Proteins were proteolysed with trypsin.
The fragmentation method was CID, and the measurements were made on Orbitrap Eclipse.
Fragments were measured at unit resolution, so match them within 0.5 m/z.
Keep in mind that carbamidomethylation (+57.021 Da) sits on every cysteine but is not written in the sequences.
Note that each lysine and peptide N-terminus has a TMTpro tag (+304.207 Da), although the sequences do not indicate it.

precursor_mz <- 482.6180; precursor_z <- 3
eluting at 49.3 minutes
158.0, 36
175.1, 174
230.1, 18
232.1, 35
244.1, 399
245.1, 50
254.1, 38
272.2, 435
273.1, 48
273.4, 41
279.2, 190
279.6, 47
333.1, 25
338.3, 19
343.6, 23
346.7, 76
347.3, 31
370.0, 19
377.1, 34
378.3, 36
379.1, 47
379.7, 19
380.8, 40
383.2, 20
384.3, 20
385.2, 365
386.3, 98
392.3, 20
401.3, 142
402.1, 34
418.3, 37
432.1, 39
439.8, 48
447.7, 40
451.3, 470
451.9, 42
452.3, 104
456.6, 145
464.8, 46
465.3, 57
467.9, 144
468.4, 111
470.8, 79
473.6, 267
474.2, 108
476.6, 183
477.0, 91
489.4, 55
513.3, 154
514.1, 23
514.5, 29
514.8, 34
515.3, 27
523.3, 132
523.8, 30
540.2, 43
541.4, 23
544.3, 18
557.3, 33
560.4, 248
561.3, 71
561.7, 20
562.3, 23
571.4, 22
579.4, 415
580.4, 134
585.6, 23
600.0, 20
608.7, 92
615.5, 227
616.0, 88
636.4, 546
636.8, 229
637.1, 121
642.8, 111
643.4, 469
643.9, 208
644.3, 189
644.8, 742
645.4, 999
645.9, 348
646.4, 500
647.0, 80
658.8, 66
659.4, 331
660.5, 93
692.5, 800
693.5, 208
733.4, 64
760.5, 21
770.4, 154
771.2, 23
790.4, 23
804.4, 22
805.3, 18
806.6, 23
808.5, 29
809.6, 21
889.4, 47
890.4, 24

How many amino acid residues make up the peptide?
Residue count: 10.

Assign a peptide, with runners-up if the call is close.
{"IAAVTERPER": "confident, 99%"}

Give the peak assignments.
b9^2	636.4
b4	659.4
b3	560.4
y4^2	279.2
y1	175.1
y6-17	770.4
y3	401.3
b7^2	523.3
b4 M+1	660.5
p-18^3	477.0
b3 M+1	561.3
b2	489.4
b6	889.4
b1	418.3
y3 M+1	402.1
y4	557.3
b6 M+1	890.4
b5	760.5

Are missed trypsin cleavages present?
No missed cleavages.